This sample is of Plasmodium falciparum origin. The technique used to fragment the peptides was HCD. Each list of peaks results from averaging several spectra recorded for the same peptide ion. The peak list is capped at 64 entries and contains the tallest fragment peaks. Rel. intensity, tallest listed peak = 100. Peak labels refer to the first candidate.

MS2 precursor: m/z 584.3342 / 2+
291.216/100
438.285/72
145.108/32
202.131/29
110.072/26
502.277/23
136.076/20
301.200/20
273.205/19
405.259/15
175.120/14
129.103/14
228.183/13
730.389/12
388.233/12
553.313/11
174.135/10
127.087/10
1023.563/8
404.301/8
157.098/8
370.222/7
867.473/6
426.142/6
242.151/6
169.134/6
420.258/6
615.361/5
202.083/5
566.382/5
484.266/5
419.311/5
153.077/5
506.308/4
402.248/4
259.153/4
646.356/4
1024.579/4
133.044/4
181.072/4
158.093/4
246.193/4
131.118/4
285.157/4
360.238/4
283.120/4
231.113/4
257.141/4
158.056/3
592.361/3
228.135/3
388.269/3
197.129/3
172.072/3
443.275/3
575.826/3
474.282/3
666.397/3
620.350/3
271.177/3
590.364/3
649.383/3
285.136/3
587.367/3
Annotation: y1 +K[+144.1021] = 291.216 | y2 +F = 438.285 | y3 +D = 553.313 | y4 +I = 666.397 | y6 +SN = 867.473 | b1 +[+144.1021]-G = 202.131 | b2 +V = 301.200 | b3 +S = 388.233 | b4 +N = 502.277 | b5 +I = 615.361 | b6 +D = 730.389 | b3-H2O = 370.222 | b4-H2O = 484.266 | a1 = 174.135 | a2 = 273.205 | a3 = 360.238 | a4 = 474.282 | a5 = 587.367 | precursor-NH3^2+ = 575.826 | int SN = 202.083 | int NI = 228.135 | tag ion = 145.108
Best hit: [+144.1021]-GVSNIDFK[+144.1021]
Estimated confidence: 0.99
Formula: C47[13C]6H86N12[15N]2O15 | Theoretical neutral mass: 1166.6539 Da | Bond coverage: 7 of 7 | Order taken from the database: none